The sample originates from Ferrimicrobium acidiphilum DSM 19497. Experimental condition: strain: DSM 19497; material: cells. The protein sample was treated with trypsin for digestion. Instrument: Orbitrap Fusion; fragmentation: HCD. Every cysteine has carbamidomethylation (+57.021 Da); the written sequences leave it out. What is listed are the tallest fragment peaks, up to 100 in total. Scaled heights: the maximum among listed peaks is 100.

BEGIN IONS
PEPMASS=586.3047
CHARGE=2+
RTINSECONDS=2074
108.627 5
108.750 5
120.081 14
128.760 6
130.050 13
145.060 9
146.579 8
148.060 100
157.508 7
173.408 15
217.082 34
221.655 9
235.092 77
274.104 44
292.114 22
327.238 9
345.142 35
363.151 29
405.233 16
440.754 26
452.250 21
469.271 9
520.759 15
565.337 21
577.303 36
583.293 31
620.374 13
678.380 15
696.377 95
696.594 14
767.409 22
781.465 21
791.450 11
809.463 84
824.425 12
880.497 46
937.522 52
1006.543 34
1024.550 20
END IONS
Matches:
1. LPTGPVMIAGSE (high, 95%)
2. PLTGPVMIAGSE (very low, 5%)
Two adjacent residues could be the other way round.
Modified residues: none | Monoisotopic mass: 1170.5955 Da | Error: -0.5 ppm | Cleavages seen: 6 of 11 | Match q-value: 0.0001 | From protein: Acyl-CoA dehydrogenase (mmgC3, A0A0D8FUZ2) | Taxon: Ferrimicrobium acidiphilum
Matched peaks, assuming the first: 148.060 y1; 235.092 y2; 292.114 y3; 363.151 y4; 565.337 b6; 696.377 b7; 809.463 b8; 880.497 b9; 937.522 b10; 1024.550 b11; 130.050 y1-H2O; 217.082 y2-H2O; 274.104 y3-H2O; 345.142 y4-H2O; 791.450 b8-H2O; 1006.543 b11-H2O; 781.465 a8; 577.303 parent-H2O^2; 145.060 GS internal; 452.250 PTGPV internal; 583.293 PTGPVM internal